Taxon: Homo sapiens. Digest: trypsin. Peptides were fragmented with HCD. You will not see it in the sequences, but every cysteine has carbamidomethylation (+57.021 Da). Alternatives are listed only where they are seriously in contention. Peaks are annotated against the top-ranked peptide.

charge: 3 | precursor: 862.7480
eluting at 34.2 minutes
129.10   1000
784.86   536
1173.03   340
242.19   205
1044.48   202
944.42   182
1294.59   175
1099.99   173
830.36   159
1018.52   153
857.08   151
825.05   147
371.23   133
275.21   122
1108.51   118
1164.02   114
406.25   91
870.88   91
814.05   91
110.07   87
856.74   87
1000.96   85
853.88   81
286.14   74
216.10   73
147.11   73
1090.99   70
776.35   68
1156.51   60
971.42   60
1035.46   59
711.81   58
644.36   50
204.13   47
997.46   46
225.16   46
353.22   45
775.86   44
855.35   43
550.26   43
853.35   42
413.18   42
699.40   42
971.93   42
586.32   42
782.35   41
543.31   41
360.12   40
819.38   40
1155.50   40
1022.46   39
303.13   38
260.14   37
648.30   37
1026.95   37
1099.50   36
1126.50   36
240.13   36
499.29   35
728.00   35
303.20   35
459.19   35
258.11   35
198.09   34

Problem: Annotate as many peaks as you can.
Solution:
147.11: y1 +K
275.21: y2 +K
406.25: y3 +M
543.31: y4 +H
644.36: y5 +T
784.86: y12^2
870.88: y14^2 +GD
944.42: y15^2 +F
1000.96: y16^2 +I
1044.48: y17^2 +S
1108.51: y18^2 +Q
1173.03: y19^2 +E
782.35: y19^3
825.05: y20^3 +K
242.19: b2 +LK
371.23: b3 +E
499.29: b4 +Q
586.32: b5 +S
699.40: b6 +I
1018.52: b9 +FGD
1022.46: b17^2
1090.99: b18^2 +H
1156.51: b19^2 +M
129.10: y1-H2O
775.86: y12-H2O^2
776.35: y12-NH3^2
1035.46: y17-H2O^2
1099.50: y18-H2O^2
1099.99: y18-NH3^2
1164.02: y19-H2O^2
225.16: b2-NH3
353.22: b3-H2O
856.74: parent-H2O^3
857.08: parent-NH3^3
198.09: QS-H2O internal
216.10: QS internal
258.11: EQ internal
260.14: MK internal
110.07: immonium H

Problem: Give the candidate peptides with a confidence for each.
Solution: LKEQSIFGDHRDEEEETHMKK
P(correct): 0.99